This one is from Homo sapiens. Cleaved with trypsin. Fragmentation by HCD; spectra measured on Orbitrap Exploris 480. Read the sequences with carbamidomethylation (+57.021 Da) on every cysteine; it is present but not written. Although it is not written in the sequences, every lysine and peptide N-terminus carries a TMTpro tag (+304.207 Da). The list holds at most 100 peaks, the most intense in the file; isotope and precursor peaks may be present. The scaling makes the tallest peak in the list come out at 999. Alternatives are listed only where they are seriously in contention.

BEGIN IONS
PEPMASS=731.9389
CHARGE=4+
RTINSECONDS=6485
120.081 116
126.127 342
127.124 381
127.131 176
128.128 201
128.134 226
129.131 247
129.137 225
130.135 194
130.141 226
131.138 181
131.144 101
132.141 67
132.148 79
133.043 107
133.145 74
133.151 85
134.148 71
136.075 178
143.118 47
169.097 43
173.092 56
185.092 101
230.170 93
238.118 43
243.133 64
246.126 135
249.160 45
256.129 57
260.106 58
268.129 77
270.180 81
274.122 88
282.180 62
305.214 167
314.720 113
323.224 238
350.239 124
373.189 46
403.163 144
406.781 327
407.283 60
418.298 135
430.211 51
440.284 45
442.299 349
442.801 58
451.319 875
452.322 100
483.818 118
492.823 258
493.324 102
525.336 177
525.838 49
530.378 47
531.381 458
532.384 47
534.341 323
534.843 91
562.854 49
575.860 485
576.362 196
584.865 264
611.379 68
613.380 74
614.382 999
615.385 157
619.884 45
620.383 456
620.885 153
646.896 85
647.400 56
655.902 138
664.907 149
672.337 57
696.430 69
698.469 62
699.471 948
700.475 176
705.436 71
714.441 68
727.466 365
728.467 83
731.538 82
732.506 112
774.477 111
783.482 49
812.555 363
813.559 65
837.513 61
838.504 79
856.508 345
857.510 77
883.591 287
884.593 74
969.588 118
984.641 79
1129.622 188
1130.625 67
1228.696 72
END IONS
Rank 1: IIPAIATTTAAVVGLVCLELYK (near certain, 99%)
Modifications: only the fixed ones | Mass error: -1.8 ppm | Share of listed intensity explained: 63% | Species: Homo sapiens | Order not shown by the fragments: P3-A4, T8-L15
Peak labels:
126.127 reporter ion
127.124 reporter ion
127.131 reporter ion
128.128 reporter ion
128.134 reporter ion
129.131 reporter ion
129.137 reporter ion
130.135 reporter ion
130.141 reporter ion
131.138 reporter ion
131.144 reporter ion
132.141 reporter ion
132.148 reporter ion
133.043 immonium C(cam)
133.145 reporter ion
133.151 reporter ion
134.148 reporter ion
136.075 immonium Y
169.097 internal-PA
173.092 internal-AT
243.133 internal-LE
246.126 internal-CL-CO
260.106 internal-VC
270.180 internal-AVV
274.122 internal-CL
282.180 internal-IPA
305.214 intact tag
373.189 internal-LVC
403.163 internal-CLE
418.298 b1
430.211 internal-GLVC
451.319 y1
452.322 y1 isotope
531.381 b2
532.384 b2 isotope
614.382 y2
615.385 y2 isotope
699.471 b4
700.475 b4 isotope
727.466 y3
728.467 y3 isotope
812.555 b5
813.559 b5 isotope
838.504 y4-H2O
856.508 y4
857.510 y4 isotope
883.591 b6
884.593 b6 isotope
969.588 y5
984.641 b7
1129.622 y6
1130.625 y6 isotope
1228.696 y7